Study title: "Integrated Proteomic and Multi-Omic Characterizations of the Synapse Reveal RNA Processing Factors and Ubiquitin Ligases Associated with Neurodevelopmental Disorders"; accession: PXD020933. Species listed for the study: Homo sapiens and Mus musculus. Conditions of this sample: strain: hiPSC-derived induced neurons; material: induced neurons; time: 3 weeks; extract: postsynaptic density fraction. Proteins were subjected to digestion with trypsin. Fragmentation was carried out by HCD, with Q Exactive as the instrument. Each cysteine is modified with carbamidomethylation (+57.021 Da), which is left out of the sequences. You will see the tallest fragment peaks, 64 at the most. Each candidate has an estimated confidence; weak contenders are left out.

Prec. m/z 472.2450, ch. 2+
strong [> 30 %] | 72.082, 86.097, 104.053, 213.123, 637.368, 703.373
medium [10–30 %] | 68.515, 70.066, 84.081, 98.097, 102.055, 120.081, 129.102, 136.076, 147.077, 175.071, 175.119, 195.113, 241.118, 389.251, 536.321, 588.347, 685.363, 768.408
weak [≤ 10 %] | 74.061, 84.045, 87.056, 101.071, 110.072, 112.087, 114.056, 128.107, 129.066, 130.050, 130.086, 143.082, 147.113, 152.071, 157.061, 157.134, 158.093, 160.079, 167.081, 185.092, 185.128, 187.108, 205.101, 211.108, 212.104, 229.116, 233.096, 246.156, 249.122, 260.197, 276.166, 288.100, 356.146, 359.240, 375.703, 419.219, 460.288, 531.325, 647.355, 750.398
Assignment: (+26)-DVDGATLAR
Conf.: moderate, 75%
Close rivals: anything else - very weak, 25%
Fragment assignments: y1+ at 175.119 | y2+ at 246.156 | y3+ at 359.240 | y4+ at 460.288 | y5+ at 531.325 | y6+ at 588.347 | y7+ at 703.373 | b2+ at 241.118 | b3+ at 356.146 | y1-NH3+ at 158.093 | y7-H2O+ at 685.363 | a1+ at 114.056 | a2+ at 213.123 | int GA-CO at 101.071 | int GA at 129.066 | int LA-CO at 157.134 | int LA at 185.128 | V immonium at 72.082 | T immonium at 74.061 | L/I immonium at 86.097 | R-NH3 immonium at 112.087